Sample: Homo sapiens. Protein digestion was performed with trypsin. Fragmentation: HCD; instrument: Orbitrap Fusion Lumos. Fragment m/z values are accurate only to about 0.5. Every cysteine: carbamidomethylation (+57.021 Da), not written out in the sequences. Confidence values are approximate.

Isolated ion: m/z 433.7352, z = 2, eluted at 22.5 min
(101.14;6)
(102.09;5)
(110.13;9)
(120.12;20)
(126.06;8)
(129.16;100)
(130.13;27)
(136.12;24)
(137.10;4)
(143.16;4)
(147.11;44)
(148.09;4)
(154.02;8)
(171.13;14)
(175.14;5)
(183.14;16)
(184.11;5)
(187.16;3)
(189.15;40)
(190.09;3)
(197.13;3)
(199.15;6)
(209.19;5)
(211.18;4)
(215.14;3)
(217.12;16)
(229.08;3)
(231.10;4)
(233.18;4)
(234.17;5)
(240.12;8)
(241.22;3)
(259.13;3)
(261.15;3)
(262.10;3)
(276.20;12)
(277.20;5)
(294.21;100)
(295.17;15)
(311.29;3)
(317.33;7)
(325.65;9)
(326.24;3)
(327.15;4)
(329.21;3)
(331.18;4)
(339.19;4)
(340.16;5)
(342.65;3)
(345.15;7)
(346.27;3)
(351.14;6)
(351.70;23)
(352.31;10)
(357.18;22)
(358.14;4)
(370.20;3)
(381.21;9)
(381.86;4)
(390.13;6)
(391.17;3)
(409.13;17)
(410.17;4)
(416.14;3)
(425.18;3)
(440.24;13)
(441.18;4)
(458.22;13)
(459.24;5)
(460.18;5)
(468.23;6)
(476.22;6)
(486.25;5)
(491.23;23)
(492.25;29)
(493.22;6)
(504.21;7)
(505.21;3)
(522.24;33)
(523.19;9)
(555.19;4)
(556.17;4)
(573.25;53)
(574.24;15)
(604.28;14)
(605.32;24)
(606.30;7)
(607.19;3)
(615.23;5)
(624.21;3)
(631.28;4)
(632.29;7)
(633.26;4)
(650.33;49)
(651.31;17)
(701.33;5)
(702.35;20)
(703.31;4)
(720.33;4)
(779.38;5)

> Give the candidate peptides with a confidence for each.
SEKLDFK
Match confidence: 0.90

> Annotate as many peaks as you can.
* 120.12 = imm F
* 129.16 = y(1)-H2O
* 147.11 = y(1)
* 189.15 = a(2)
* 217.12 = b(2)
* 276.20 = y(2)-H2O
* 294.21 = y(2)
* 325.65 = y(5)^2
* 327.15 = b(3)-H2O
* 345.15 = b(3)
* 409.13 = y(3)
* 410.17 = y(3) isotope
* 440.24 = b(4)-H2O
* 458.22 = b(4)
* 459.24 = b(4) isotope
* 504.21 = y(4)-H2O
* 522.24 = y(4)
* 523.19 = y(4) isotope
* 573.25 = b(5)
* 574.24 = b(5) isotope
* 650.33 = y(5)
* 651.31 = y(5) isotope
* 702.35 = b(6)-H2O
* 720.33 = b(6)
* 779.38 = y(6)

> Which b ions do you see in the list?
b2, b3, b4, b5 and b6.

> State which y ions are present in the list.
y1, y2, y3, y4, y5 and y6.

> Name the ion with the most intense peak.
That's y(2) at m/z 294.21, in other words the last 2 residues (FK), charge 1+.

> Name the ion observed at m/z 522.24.
The signal at m/z 522.24 corresponds to y(4), namely the last 4 residues (LDFK), charge 1+.